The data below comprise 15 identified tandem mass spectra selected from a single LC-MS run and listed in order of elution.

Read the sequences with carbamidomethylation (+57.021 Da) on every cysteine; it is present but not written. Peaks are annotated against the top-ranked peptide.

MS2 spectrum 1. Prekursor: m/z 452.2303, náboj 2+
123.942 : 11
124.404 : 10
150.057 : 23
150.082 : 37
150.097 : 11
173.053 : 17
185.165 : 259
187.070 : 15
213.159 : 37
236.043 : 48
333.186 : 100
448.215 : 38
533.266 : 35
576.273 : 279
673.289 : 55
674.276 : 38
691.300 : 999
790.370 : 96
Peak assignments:
691.300 y7
576.273 y6
185.165 a2
333.186 y3
790.370 y8
673.289 y7-H2O
448.215 y4
674.276 y7-NH3
213.159 b2
187.070 int(AD)
Sequence: LVDGADASR
Probability correct: 99%

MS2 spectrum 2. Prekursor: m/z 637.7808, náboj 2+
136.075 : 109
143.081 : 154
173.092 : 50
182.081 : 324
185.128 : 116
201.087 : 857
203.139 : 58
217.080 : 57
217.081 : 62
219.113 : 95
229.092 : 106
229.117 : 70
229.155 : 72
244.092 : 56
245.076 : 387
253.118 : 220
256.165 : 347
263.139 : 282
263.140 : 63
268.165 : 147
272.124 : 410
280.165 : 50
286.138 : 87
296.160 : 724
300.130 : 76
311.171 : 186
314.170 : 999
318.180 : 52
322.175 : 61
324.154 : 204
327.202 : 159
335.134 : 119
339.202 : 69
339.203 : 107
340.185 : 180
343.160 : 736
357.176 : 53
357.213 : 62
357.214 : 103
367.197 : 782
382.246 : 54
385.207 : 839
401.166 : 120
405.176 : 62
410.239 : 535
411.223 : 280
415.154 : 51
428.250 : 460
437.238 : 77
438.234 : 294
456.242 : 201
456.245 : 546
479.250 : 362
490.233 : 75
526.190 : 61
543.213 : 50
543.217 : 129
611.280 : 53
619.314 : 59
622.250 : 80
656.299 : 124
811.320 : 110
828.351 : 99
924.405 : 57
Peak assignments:
201.087 y2-H2O
543.217 b5
656.299 b6
811.320 b8-NH3
229.092 b2
828.351 b8
300.130 b3
526.190 b5-NH3
924.405 b9-NH3
415.154 b4
Sequence: NNADQIDGLDEA
Probability correct: 90%

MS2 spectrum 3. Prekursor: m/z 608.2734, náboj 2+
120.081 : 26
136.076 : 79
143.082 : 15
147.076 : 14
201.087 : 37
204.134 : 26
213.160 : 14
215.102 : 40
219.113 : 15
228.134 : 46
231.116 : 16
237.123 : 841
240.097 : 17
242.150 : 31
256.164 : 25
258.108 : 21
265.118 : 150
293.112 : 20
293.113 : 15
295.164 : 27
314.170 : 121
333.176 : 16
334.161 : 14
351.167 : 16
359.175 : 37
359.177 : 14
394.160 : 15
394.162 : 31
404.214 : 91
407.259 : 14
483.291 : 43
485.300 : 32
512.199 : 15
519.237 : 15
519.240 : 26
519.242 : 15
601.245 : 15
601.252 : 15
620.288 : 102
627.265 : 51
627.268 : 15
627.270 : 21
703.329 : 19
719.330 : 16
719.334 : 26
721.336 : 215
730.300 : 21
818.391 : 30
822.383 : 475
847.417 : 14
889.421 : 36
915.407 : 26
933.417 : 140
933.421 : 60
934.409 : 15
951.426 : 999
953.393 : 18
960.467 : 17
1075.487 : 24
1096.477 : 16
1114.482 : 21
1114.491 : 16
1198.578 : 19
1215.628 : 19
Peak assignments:
951.426 y9
237.123 a2
822.383 y8
721.336 y7
265.118 b2
933.417 y9-H2O
620.288 y6
404.214 y4
136.076 Y immonium
201.087 int(AE)
394.162 b3
204.134 y2
258.108 int(AEG)
703.329 y7-H2O
240.097 int(AEG-H2O)
1114.491 y10
1096.477 y10-H2O
333.176 y3
293.113 int(YE)
519.242 y5
Sequence: TYETTTDAEGK
Probability correct: 99%

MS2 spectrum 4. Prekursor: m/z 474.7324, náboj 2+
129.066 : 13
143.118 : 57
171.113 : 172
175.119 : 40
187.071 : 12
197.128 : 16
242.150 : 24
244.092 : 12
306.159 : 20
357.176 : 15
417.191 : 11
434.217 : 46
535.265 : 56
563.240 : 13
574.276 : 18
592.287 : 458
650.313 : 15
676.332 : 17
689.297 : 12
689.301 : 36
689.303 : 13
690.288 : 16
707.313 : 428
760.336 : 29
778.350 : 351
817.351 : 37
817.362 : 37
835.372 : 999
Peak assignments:
835.372 y8
592.287 y5
707.313 y6
778.350 y7
171.113 b2
143.118 a2
535.265 y4
434.217 y3
175.119 y1
817.362 y8-H2O
760.336 y7-H2O
242.150 b3
306.159 y2
574.276 y5-H2O
690.288 y6-NH3
357.176 b4
129.066 int(GA)
689.303 y6-H2O
244.092 int(GAD)
187.071 int(AD)
417.191 y3-NH3
Sequence: LGADGTQMR
Probability correct: 99%

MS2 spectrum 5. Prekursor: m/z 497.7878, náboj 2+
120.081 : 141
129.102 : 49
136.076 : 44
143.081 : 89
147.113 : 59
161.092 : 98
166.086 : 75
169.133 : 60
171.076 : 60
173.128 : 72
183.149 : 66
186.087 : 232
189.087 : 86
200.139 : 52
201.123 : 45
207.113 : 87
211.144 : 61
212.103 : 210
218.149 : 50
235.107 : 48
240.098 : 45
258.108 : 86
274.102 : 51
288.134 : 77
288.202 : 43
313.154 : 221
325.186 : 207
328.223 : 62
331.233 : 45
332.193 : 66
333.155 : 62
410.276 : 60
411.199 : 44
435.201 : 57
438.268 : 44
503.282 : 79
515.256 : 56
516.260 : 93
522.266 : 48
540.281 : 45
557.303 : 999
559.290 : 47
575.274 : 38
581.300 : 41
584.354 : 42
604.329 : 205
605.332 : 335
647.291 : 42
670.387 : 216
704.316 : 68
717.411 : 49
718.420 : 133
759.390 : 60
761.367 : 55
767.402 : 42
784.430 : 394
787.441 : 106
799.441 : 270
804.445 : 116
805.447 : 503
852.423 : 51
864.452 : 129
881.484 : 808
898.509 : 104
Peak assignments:
557.303 y5
881.484 y8
784.430 y7
670.387 y6
325.186 b3
864.452 y8-NH3
332.193 y3
183.149 a2
211.144 b2
410.276 a4
147.113 y1
129.102 y1-H2O
540.281 y5-NH3
438.268 b4
411.199 int(PQGQ)
767.402 y7-NH3
Sequence: LPNIPQGQK
Probability correct: 99%

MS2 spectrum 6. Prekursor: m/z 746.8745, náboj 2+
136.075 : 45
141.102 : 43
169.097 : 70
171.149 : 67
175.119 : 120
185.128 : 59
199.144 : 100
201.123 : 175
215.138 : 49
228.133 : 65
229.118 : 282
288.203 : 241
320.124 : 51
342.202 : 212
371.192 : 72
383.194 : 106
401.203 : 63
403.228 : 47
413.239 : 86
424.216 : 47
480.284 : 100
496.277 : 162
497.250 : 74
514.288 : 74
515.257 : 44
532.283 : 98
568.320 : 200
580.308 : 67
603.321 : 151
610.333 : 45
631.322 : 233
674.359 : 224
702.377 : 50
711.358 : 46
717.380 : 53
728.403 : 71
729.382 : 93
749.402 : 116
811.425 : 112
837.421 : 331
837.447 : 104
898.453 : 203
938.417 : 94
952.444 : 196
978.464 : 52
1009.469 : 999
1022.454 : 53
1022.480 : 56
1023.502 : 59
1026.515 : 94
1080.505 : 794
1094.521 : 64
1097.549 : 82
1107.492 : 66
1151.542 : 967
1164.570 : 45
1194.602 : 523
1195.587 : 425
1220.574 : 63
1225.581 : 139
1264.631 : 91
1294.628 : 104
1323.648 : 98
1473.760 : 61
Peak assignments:
1009.469 y10
1151.542 y12
1080.505 y11
837.421 y8
229.118 b2
674.359 y7
342.202 b3
952.444 y9
201.123 a2
603.321 y6
175.119 y1
532.283 y5
1264.631 y13
413.239 b4
185.128 int(IA)
136.075 Y immonium
515.257 y5-NH3
Sequence: DLIAAGDYAAAQASR
Probability correct: 99%

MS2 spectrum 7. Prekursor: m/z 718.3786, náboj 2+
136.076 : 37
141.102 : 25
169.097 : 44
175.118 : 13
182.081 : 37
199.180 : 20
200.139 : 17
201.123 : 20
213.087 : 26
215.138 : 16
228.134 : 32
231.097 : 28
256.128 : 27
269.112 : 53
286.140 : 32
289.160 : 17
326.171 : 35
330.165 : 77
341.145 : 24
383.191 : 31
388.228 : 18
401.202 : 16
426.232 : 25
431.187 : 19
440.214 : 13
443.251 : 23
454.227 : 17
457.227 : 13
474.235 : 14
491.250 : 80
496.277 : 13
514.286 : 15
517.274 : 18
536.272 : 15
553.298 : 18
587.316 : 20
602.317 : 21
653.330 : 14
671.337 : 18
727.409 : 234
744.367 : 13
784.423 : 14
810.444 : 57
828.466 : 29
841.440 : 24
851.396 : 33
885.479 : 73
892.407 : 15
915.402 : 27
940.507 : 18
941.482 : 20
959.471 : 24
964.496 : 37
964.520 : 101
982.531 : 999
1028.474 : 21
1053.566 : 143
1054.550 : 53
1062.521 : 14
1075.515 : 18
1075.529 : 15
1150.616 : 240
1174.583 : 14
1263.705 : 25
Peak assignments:
982.531 y10
1150.616 y12
727.409 y7
1053.566 y11
964.520 y10-H2O
885.479 y9
810.444 y8-H2O
169.097 int(PA)
326.171 int(DLP)
286.140 b3
383.191 b4
828.466 y8
256.128 int(PGT)
141.102 int(PA-CO)
1263.705 y13
426.232 a5
443.251 y9 2+
517.274 y5
553.298 int(PIEVGG)
388.228 y4
289.160 y3
454.227 b5
496.277 int(PIEVG)
175.118 y1
Sequence: GDLPAPGTPIEVGGR
Probability correct: 99%

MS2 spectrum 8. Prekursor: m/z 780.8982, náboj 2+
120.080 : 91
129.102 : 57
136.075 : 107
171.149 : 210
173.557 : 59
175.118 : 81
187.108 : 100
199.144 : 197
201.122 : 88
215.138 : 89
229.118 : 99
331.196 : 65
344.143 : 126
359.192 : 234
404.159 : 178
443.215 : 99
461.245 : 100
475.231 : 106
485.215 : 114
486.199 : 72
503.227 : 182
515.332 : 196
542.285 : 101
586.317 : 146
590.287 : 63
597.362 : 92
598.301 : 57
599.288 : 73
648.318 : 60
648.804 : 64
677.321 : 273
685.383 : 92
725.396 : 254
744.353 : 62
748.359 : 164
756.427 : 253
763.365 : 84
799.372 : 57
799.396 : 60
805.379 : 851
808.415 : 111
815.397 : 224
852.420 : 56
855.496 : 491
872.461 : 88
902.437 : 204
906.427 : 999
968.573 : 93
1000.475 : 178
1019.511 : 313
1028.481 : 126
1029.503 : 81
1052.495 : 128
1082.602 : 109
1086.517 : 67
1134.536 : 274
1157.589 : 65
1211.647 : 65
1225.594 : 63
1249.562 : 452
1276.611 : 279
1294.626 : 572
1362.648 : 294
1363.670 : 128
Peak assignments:
805.379 b7
855.496 y8
756.427 y7
359.192 y3
586.317 y5
1082.602 y10
968.573 y9
685.383 y6
1211.647 y11
129.102 y1-H2O
Sequence: TTM(ox)ENIVAVVQPDK
Probability correct: 99%

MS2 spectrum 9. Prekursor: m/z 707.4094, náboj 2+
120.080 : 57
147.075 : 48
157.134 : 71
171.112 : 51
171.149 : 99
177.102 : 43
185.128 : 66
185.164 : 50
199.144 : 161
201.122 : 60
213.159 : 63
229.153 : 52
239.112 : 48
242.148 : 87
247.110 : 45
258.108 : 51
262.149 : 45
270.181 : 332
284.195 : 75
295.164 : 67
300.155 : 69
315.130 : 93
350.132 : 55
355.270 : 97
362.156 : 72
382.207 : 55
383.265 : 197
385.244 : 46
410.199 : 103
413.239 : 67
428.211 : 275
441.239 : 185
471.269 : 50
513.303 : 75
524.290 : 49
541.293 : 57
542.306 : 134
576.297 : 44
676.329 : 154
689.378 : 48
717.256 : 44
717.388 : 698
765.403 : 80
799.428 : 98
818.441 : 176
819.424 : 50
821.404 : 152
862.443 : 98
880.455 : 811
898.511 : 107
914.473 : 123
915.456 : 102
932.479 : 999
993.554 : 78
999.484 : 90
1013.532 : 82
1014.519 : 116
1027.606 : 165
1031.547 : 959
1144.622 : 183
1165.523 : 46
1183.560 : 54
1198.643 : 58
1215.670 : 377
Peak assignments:
932.479 y9
1031.547 y10
717.388 y7
1215.670 y12
270.181 b3
383.265 b4
1144.622 y11
818.441 y8
199.144 b2
914.473 y9-H2O
1014.519 y10-NH3
915.456 y9-NH3
171.149 a2
355.270 a4
1013.532 y10-H2O
284.195 int(VAI)
157.134 int(AI-CO)
185.128 int(AI)
213.159 int(IV)
201.122 int(IS)
1198.643 y12-NH3
171.112 int(VA)
185.164 int(IV-CO)
262.149 y2
Sequence: VVAIVNTPGSTISR
Probability correct: 99%

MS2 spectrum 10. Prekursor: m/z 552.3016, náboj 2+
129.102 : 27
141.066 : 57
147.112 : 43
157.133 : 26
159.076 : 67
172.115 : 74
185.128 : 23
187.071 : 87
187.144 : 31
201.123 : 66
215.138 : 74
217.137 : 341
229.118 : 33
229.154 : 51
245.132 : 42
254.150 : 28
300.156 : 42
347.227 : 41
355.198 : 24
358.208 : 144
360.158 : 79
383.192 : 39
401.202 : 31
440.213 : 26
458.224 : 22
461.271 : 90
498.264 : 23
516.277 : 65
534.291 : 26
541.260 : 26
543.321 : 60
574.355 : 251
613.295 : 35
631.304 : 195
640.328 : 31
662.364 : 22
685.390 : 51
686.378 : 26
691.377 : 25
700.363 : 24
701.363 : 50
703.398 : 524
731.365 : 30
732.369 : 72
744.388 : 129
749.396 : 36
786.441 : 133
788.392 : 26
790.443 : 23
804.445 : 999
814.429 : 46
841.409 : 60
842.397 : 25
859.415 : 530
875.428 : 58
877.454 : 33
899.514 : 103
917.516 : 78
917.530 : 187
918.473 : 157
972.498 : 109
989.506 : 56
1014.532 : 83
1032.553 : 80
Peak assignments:
804.445 y7
703.398 y6
574.355 y5
917.530 y8
786.441 y7-H2O
899.514 y8-H2O
461.271 y4
187.071 b2
1032.553 y9
215.138 int(LT)
159.076 a2
201.123 int(TV)
685.390 y6-H2O
229.154 y2-NH3
147.112 y1
300.156 b3
347.227 y3
383.192 b4-H2O
229.118 int(DL)
187.144 int(LT-CO)
401.202 b4
129.102 y1-H2O
458.224 int(TELN)
Sequence: ADLTELNTVK
Probability correct: 99%

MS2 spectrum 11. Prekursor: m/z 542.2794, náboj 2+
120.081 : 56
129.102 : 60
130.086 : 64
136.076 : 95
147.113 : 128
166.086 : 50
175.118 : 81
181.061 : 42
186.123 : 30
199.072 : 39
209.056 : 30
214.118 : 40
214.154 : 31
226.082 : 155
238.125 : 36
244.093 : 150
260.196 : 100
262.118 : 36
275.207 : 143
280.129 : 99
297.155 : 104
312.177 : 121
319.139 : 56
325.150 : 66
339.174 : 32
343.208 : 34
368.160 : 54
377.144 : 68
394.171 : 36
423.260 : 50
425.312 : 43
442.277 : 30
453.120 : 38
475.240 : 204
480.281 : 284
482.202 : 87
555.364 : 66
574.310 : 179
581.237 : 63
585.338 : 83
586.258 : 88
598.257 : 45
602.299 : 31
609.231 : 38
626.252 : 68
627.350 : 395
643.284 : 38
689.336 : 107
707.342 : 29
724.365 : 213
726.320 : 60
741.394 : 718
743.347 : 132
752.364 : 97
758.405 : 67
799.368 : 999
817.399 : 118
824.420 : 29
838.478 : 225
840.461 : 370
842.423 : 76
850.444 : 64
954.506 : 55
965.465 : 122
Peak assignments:
741.394 y6
627.350 y5
840.461 y7
480.281 y4
724.365 y6-NH3
226.082 b2-H2O
244.093 b2
147.113 y1
260.196 y2
136.076 Y immonium
586.258 b5-H2O
482.202 int(NFGY)
325.150 b3-H2O
130.086 y1-NH3
129.102 y1-H2O
120.081 F immonium
319.139 int(NFG)
954.506 y8
368.160 int(FGY)
423.260 y3
214.118 int(NV)
643.284 b6-H2O
262.118 int(NF)
186.123 int(NV-CO)
Sequence: ENVNFGYIK
Probability correct: 99%

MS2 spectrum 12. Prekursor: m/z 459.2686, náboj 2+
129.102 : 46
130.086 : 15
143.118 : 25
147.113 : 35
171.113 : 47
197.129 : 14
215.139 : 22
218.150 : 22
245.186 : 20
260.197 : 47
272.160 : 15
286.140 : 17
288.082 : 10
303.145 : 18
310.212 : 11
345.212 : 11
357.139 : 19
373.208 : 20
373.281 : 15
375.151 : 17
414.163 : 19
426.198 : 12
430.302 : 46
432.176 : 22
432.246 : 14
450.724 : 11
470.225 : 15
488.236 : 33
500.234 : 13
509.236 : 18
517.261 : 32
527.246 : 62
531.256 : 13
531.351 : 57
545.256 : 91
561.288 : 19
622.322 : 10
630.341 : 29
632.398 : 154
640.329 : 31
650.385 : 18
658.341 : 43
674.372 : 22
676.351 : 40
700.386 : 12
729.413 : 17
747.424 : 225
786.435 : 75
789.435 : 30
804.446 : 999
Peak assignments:
804.446 y8
747.424 y7
632.398 y6
545.256 b6
786.435 y8-H2O
527.246 b6-H2O
531.351 y5
260.197 y2
171.113 b2
430.302 y4
129.102 y1-H2O
658.341 b7
147.113 y1
488.236 b5
517.261 a6
640.329 b7-H2O
143.118 a2
373.208 int(TTGL)
286.140 b3
729.413 y7-H2O
375.151 int(GDTT)
272.160 int(TGL)
373.281 y3
130.086 y1-NH3
470.225 b5-H2O
Sequence: IGDTTGLIK
Probability correct: 99%

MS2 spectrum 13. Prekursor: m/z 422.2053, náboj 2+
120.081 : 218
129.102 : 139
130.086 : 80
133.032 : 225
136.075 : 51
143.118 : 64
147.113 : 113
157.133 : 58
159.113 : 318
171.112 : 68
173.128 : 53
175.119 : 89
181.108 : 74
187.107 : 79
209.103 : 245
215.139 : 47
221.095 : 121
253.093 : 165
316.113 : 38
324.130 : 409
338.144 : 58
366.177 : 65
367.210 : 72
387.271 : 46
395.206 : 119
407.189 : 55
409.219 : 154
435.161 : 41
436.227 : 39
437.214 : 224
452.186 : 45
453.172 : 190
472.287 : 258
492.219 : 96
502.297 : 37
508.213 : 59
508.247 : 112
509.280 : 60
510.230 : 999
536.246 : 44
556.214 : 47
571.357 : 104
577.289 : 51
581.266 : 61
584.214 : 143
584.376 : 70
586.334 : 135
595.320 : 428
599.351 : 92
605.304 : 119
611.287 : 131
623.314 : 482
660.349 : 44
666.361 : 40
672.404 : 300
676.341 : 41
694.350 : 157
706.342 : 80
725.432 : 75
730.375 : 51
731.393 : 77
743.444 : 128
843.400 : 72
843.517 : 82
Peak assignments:
209.103 b2
453.172 b4
584.214 b5
129.102 y1-H2O
147.113 y1
706.342 y6
130.086 y1-NH3
181.108 a2
843.400 parent
338.144 b3
556.214 a5
435.161 b4-H2O
Sequence: HAEDMLK
Probability correct: 90%

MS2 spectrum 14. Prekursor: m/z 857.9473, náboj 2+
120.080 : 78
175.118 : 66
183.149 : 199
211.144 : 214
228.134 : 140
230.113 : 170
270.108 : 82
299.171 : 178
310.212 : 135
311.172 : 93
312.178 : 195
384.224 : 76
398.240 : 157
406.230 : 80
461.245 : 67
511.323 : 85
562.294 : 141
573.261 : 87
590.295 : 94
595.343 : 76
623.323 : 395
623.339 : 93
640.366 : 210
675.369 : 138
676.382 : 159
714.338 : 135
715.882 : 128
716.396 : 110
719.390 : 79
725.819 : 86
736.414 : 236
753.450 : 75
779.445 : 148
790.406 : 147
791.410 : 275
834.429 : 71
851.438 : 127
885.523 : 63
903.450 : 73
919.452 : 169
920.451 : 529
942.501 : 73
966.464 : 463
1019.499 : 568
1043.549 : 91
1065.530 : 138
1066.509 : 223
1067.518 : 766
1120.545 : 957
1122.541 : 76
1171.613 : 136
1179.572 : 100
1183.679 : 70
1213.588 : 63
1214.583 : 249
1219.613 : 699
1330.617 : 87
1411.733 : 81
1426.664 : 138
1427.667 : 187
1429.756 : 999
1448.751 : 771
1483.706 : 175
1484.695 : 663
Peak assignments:
1429.756 y14
1120.545 y11
1067.518 b11
1219.613 y12
1019.499 y10
310.212 int(PIV)
1411.733 y14-H2O
406.230 y4
719.390 y7
595.343 b6
834.429 y8
Sequence: DGLPIVTGQDAEIASTK
Probability correct: 99%

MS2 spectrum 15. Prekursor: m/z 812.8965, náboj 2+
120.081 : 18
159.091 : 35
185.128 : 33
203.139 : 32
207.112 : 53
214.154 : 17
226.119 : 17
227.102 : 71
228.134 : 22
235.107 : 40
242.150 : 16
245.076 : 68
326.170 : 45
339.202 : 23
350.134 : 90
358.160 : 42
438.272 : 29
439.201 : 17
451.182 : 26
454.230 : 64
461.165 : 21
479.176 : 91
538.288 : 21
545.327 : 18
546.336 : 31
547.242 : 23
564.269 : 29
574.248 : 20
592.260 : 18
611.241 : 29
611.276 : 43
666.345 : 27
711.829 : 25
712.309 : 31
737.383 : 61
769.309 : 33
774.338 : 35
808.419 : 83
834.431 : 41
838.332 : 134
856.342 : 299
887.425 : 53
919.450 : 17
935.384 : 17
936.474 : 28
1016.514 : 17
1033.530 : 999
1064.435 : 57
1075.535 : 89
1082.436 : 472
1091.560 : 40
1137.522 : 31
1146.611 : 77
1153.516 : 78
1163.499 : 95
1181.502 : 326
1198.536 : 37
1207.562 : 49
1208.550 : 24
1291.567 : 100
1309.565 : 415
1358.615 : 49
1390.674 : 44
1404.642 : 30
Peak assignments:
1033.530 y9
479.176 b4
350.134 b3
808.419 y7
1146.611 y10
737.383 y6
207.112 a2
1390.674 y12
611.276 int(PQAAQD)
358.160 int(DEL)
235.107 b2
564.269 a5
936.474 y8
666.345 y5
451.182 a4
339.202 int(LPQ)
538.288 y4
461.165 b4-H2O
574.248 b5-H2O
120.081 F immonium
592.260 b5
919.450 y8-NH3
Sequence: SFDELPQAAQDYIK
Probability correct: 99%

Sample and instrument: Taxon: Schaalia odontolytica. Recorded for this sample: material: cell wall; medium: brain heart infusion (BHI) broth; time: 24 h growth; extract: mutanolysin-released cell wall proteins. Peptides were generated by digestion with trypsin. The instrument was Orbitrap Fusion.